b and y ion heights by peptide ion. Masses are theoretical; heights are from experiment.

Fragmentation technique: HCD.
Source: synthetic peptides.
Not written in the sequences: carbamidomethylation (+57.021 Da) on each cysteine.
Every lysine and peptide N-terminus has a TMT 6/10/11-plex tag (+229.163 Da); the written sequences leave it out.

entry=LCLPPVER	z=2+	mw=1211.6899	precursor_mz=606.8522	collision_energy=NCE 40
M/Z	int %	label
175.119	92	y1
299.171	1	y5 2+
304.162	7	y2
343.254	33	b1
403.230	1	y3
500.283	9	y4
503.285	100	b2
597.336	52	y5
616.369	100	b3
710.420	10	y6
713.422	5	b4
870.450	21	y7
909.543	4	b6

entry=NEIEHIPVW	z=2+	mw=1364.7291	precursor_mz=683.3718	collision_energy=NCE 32
M/Z	int %	label
205.097	10	y1
304.166	9	y2
344.213	1	b1
401.218	35	y3
426.724	60	b5 2+
473.256	8	b2
483.266	16	b6 2+
514.302	2	y4
531.793	6	b7 2+
581.327	6	b8 2+
586.340	10	b3
715.382	62	b4
852.441	100	b5
965.525	42	b6

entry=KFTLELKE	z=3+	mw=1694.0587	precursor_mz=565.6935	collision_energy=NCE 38
M/Z	int %	label
148.060	2	y1
294.218	25	b1 2+
367.752	20	b2 2+
418.276	70	b3 2+
474.818	29	b4 2+
505.318	38	y2
539.339	100	b5 2+
587.428	9	b1
595.881	33	b6 2+
618.402	40	y3
747.445	37	y4
835.544	4	b3
860.529	22	y5
948.628	4	b4
961.577	13	y6
1077.671	13	b5
1108.645	13	y7
1190.755	6	b6